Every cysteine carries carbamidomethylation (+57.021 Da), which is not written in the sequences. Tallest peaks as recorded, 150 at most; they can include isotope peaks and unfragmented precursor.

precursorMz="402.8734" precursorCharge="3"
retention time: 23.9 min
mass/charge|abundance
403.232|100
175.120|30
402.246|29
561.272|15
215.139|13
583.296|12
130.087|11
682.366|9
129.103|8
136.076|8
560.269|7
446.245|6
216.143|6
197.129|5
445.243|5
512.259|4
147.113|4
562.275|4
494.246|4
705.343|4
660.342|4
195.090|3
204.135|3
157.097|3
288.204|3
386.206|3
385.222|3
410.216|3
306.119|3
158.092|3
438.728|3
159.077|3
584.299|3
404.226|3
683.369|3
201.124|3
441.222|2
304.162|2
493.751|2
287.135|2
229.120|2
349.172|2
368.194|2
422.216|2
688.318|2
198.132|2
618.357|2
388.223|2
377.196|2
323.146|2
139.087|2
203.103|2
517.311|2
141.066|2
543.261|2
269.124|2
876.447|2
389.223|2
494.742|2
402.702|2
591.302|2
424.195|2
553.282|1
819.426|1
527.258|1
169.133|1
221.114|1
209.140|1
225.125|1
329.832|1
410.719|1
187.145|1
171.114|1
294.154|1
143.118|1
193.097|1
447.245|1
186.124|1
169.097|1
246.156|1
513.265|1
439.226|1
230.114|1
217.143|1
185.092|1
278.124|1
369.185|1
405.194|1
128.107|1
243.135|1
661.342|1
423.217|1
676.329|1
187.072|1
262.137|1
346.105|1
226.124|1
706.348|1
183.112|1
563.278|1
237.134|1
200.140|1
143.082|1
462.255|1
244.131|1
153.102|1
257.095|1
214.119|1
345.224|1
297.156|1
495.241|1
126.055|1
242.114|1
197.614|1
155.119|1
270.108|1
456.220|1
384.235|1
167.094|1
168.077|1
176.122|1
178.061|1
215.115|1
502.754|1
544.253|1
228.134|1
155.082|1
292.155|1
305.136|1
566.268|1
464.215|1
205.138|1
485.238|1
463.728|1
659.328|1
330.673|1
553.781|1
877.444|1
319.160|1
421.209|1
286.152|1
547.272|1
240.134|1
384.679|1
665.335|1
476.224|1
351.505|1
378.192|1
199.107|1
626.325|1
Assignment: TTQGHVAAHER
Match confidence: 99%
Monoisotopic mass: 1205.5901 Da; Explained intensity: 23%; Backbone bonds with an ion: 10 of 10; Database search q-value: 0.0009; Neutral mass: 1205.598 Da
Assignments:
y1-NH3: 158.09
y1: 175.12
y1 13C: 176.12
b2-H2O: 185.09
b2: 203.10
y3^2+: 221.11
y2-H2O: 286.15
y2-NH3: 287.14
y5^2+: 292.16
int. GHV: 294.15
y2: 304.16
int. QGH: 323.15
y7^2+: 410.22
y7^2+ 13C: 410.72
int. QGHV: 422.22
int. QGHV 13C: 423.22
y3-NH3: 424.20
y8^2+: 438.73
y8^2+ 13C: 439.23
y3: 441.22
y9-H2O^2+: 493.75
y4-H2O: 494.25
y9^2+: 502.75
y4: 512.26
y4 13C: 513.27
y10^2+: 553.28
y10^2+ 13C: 553.78
y5-NH3: 566.27
y5: 583.30
y5 13C: 584.30
y6-NH3: 665.34
y6: 682.37
y6 13C: 683.37
y7: 819.43
y8: 876.45
y8 13C: 877.44

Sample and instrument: Organism(s): Bombyx mori. Sample details: material: whole animal; time: pupa, day 3 post-pupation; stage: pupa. Proteolysis: trypsin. Measured on Orbitrap Exploris 480 (HCD).